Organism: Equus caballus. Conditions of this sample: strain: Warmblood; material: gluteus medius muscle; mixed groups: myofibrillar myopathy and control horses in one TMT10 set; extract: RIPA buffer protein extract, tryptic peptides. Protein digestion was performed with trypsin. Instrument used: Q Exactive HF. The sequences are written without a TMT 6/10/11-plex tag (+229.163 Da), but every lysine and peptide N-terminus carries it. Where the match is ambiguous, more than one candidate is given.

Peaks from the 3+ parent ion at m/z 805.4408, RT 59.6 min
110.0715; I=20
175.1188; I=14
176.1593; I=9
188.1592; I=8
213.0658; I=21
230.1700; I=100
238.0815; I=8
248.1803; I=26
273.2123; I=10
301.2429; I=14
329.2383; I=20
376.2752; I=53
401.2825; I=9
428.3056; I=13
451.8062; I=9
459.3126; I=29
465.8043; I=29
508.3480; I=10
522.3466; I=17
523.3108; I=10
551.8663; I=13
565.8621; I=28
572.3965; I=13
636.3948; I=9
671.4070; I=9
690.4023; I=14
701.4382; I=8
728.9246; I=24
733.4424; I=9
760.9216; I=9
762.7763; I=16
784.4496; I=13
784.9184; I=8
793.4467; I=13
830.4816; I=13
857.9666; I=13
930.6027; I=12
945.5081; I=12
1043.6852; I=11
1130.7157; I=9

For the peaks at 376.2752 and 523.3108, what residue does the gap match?
The spacing comes out at 147.0356. That corresponds to methionine (M) with oxidation, residue mass 147.0354.

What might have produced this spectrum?
1. KLTELSM[Oxidation]QDEELM[Oxidation]K, 99%

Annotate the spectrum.
y1 +K 376.2752
y2 +M[Oxidation] 523.3108
y3 +L 636.3948
b3++ +KLT 401.2825
b4 +E 930.6027
b4++ 465.8043
b5 +L 1043.6852
b5++ 522.3466
b6 +S 1130.7157
b6++ 565.8621
b9++ +M[Oxidation]QD 760.9216
y2-CH4SO 459.3126
y3-CH4SO 572.3965
y4-CH4SO 701.4382
y5-CH4SO 830.4816
y6-CH4SO 945.5081
tag ion 230.1700